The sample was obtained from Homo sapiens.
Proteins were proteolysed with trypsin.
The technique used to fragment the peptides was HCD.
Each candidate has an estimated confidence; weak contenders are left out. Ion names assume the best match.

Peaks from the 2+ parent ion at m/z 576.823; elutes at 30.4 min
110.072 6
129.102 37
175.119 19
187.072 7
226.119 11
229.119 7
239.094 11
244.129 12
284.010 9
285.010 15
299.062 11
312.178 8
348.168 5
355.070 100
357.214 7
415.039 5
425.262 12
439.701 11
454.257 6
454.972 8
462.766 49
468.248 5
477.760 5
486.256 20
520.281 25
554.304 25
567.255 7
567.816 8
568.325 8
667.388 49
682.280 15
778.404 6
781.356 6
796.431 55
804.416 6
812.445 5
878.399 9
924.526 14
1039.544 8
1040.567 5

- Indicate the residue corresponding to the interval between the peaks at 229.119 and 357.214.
  The peaks are 128.095 apart, matching lysine (K) with residue mass 128.095.

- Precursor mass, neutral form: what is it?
  1151.631 Da, which is the difference m/z − 1.00728 multiplied by 2.

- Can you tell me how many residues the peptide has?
  The peptide is 9 residues long.

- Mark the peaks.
  y1 175.119, y2 312.178, y3 425.262, y4 554.304, y5 667.388, y6 796.431, y7 924.526, y7^2 462.766, y8 1039.544, y8^2 520.281, b2 229.119, b3 357.214, b4 486.256, y7-NH3^2 454.257, b4-H2O 468.248, precursor-H2O^2 567.816, internal DK 244.129, immonium H 110.072

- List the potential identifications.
  - IDKEIELHR (near certain)

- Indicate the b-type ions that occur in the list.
  b2, b3 and b4.

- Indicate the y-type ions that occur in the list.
  y1, y2, y3, y4, y5, y6, y7 and y8.

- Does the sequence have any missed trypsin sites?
  1; cleavage was missed after K3.